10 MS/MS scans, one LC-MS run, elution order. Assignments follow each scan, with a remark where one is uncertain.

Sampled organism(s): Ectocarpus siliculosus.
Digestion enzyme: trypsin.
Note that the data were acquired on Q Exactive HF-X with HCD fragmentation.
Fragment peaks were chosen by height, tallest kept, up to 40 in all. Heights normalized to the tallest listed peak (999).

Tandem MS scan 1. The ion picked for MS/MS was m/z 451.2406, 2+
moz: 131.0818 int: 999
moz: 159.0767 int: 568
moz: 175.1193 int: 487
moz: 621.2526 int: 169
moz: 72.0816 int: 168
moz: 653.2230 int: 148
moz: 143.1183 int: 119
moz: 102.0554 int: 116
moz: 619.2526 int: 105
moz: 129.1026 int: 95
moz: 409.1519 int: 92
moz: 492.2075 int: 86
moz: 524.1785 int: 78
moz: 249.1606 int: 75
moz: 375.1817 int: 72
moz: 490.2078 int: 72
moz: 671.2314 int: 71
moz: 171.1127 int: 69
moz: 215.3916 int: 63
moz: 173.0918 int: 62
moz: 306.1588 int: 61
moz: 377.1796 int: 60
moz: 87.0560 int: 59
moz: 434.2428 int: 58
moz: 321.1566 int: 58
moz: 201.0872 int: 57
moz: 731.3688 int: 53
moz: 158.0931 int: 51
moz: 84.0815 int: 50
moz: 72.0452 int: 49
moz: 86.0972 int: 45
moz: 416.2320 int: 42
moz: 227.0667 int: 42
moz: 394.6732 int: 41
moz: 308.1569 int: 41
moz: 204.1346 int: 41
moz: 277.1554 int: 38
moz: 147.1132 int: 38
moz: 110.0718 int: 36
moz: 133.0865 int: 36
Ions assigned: 72.0816 = imm V, 84.0815 = imm K-NH3, 87.0560 = imm N, 102.0554 = imm E, 129.1026 = y1-H2O, 143.1183 = a2, 147.1132 = y1, 171.1127 = b2, 204.1346 = y2, 731.3688 = y7
Rank 1: VAGQNVEGK, probability 40%; anything else, probability 60%

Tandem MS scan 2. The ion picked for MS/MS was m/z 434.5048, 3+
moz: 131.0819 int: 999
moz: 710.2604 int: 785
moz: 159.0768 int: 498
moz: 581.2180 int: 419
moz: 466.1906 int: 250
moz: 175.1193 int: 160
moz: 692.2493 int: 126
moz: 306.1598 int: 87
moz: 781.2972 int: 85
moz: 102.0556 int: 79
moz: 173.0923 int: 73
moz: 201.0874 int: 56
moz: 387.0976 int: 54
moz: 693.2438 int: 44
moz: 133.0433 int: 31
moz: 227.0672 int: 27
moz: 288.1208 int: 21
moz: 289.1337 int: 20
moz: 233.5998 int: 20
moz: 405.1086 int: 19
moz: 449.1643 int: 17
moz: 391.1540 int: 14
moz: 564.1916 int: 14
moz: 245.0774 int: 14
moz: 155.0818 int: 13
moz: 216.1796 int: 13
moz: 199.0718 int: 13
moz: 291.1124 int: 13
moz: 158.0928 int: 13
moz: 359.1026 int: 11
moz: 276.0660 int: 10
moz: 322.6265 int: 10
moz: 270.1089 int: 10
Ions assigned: -
Rank 1: no peptide assigned

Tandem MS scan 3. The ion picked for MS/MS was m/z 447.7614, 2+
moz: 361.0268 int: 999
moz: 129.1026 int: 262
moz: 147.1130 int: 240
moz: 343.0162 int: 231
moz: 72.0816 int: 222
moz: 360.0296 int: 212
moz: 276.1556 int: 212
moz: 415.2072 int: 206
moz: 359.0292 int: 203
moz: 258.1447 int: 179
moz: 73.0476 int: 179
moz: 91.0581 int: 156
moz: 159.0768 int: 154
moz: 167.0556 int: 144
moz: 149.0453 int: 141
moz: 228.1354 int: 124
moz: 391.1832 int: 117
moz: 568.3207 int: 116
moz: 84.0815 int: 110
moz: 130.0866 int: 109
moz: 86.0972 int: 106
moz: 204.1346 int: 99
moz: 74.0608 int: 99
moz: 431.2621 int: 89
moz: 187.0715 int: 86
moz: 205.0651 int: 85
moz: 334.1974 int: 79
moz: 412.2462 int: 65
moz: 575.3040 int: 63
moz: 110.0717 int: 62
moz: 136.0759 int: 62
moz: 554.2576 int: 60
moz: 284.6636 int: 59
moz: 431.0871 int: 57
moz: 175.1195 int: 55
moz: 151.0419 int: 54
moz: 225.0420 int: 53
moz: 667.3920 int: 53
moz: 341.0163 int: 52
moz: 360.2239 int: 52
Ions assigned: 72.0816 = imm V, 74.0608 = imm T, 84.0815 = imm K-NH3, 110.0717 = imm H, 129.1026 = y1-H2O, 130.0866 = y1-NH3, 147.1130 = y1, 204.1346 = y2, 228.1354 = internal GVA, 258.1447 = y3-NH3, 284.6636 = y6^2, 431.2621 = y5, 568.3207 = y6
Rank 1: KPTHGVAGK, probability 70%; anything else, probability 30%

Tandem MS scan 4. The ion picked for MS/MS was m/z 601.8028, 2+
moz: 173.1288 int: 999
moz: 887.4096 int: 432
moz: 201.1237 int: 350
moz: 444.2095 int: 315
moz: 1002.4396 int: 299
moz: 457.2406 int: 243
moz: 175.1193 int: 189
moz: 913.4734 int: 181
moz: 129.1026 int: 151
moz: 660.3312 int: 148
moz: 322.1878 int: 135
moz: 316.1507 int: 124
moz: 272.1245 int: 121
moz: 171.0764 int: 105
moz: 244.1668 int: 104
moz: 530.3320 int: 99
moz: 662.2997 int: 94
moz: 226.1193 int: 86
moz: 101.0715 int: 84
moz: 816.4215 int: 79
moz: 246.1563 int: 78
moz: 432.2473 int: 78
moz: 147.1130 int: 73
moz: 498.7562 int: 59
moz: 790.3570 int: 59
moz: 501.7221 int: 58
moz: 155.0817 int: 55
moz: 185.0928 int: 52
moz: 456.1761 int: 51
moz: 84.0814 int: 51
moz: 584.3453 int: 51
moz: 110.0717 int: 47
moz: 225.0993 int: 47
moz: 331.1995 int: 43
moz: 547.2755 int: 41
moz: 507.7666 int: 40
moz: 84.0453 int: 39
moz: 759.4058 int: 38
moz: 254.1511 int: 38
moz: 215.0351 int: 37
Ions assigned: 84.0814 = imm K-NH3, 129.1026 = y1-H2O, 147.1130 = y1, 171.0764 = b2-H2O, 254.1511 = internal PGV, 272.1245 = b3-H2O, 444.2095 = b5, 457.2406 = y10^2, 498.7562 = y11-H2O^2, 507.7666 = y11^2, 660.3312 = y7, 759.4058 = y8, 816.4215 = y9, 913.4734 = y10
Rank 1: STTPGVGPSTGNK, probability 95%
Modified residues: none
Explained intensity: 31%
Protein: Uncharacterized protein (Esi_0014_0027, D8LES9)
Probable co-eluting peptide: TVDPQDDTSPK (2+, m/z 601.78): 201.1237 = b2, 244.1668 = y2, 316.1507 = b3, 331.1995 = y3, 432.2473 = y4, 547.2755 = y5, 662.2997 = y6, 790.3570 = y7, 887.4096 = y8, 1002.4396 = y9

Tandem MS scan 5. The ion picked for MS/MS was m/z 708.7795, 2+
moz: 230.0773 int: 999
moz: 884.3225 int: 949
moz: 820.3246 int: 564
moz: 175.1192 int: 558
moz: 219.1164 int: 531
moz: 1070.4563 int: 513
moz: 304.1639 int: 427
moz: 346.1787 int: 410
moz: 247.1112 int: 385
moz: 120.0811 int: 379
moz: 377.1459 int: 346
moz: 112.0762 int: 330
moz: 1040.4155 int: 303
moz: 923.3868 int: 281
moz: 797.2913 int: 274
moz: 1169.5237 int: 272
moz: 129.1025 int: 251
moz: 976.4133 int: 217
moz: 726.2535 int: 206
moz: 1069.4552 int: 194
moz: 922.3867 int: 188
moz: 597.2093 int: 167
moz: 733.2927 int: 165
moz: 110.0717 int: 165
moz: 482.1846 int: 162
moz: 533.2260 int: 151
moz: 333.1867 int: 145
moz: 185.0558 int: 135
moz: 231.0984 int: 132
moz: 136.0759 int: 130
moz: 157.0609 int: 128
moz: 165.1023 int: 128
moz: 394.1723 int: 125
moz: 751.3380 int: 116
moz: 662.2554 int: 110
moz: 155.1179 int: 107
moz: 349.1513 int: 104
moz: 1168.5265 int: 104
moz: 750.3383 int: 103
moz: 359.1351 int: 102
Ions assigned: -
Rank 1: no peptide assigned
Several fragments fit a peptide of similar m/z: M(+15.99)VVFGDSQSDTGR (2+, m/z 707.82): 175.1192 = y1, 247.1112 = b2, 333.1867 = y3, 346.1787 = b3, 750.3383 = y7, 922.3867 = y9, 1069.4552 = y10, 1168.5265 = y11

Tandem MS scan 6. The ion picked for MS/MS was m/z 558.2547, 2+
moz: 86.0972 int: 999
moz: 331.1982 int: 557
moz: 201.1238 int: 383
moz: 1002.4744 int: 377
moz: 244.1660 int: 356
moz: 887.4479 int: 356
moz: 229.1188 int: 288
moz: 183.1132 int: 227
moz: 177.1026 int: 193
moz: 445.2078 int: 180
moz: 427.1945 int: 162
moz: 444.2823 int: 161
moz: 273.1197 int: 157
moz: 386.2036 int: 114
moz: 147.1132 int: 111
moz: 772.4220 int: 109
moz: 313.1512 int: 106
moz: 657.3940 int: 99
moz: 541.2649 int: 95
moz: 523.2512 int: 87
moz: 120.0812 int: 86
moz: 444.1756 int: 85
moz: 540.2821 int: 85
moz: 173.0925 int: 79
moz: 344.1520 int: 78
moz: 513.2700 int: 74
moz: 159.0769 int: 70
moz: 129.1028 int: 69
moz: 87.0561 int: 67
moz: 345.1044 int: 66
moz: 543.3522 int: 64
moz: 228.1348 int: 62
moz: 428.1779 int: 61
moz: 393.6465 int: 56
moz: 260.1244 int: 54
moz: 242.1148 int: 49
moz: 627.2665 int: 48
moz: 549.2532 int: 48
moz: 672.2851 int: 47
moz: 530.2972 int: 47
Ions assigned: -
Rank 1: not identified

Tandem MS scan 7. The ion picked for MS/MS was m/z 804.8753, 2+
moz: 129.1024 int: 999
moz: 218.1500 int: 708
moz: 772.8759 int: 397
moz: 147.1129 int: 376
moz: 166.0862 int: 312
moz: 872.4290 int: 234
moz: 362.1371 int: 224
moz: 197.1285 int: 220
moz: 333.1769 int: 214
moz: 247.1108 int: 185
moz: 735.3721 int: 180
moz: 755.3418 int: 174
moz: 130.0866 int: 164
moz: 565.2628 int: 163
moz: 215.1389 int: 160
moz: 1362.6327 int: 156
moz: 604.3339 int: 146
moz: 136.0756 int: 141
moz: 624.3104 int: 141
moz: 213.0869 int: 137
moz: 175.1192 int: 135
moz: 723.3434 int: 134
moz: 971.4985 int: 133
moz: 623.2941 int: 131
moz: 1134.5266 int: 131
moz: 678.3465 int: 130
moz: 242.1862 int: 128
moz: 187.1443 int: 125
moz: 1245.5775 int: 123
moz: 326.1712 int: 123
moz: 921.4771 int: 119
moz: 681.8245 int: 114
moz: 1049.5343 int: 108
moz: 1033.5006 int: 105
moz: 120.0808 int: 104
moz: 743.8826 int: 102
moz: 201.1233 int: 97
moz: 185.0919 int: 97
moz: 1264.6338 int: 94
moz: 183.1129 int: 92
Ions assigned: -
Rank 1: unidentified

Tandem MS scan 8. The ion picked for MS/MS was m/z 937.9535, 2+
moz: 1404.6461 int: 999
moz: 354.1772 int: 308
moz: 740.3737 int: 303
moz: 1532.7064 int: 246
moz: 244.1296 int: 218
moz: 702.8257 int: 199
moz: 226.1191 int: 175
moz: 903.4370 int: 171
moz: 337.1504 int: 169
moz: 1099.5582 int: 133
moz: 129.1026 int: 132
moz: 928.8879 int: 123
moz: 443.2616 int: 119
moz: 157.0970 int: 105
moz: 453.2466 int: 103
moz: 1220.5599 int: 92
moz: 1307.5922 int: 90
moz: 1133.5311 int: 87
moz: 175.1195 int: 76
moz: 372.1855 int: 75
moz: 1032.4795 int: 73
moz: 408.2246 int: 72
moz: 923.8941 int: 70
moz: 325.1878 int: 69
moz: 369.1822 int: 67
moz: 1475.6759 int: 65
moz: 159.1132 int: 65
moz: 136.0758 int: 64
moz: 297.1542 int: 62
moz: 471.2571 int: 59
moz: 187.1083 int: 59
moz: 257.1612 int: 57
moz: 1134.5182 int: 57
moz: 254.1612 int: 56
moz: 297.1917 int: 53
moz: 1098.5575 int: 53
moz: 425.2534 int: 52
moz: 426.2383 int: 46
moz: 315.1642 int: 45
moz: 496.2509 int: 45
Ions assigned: -
Rank 1: unidentified

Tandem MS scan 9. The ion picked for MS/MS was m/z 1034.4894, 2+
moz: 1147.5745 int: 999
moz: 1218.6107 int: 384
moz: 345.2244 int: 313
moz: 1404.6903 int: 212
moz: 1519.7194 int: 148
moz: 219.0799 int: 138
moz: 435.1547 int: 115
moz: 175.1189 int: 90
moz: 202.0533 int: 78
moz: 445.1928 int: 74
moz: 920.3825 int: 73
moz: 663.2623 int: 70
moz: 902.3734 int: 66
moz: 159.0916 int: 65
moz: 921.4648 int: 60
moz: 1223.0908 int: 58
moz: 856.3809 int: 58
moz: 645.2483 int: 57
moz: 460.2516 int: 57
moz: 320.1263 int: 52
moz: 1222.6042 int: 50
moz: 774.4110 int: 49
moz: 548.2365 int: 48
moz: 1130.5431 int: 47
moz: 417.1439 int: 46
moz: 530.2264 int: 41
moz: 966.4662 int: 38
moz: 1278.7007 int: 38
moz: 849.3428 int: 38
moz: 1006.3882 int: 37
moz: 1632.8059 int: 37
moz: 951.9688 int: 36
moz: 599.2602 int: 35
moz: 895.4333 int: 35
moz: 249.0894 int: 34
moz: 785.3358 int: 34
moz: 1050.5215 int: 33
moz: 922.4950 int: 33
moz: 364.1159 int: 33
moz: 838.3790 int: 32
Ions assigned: -
Rank 1: no confident match

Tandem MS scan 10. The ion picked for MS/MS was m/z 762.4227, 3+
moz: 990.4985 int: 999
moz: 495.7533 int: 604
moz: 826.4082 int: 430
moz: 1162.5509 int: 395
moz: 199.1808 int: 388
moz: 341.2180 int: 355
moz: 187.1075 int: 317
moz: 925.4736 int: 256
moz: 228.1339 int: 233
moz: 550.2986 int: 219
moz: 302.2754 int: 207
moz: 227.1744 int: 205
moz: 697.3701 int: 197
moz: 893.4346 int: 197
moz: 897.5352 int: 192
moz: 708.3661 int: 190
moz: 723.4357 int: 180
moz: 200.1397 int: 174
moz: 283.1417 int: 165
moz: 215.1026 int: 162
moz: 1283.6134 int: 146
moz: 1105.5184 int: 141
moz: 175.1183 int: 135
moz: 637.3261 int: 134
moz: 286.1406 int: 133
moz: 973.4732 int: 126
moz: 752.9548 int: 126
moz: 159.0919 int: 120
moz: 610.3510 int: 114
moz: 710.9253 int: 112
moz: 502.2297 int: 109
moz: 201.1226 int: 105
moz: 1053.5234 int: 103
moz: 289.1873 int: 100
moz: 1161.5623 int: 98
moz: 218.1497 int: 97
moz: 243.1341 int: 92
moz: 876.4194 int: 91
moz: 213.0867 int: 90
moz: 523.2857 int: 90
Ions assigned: -
Rank 1: not identified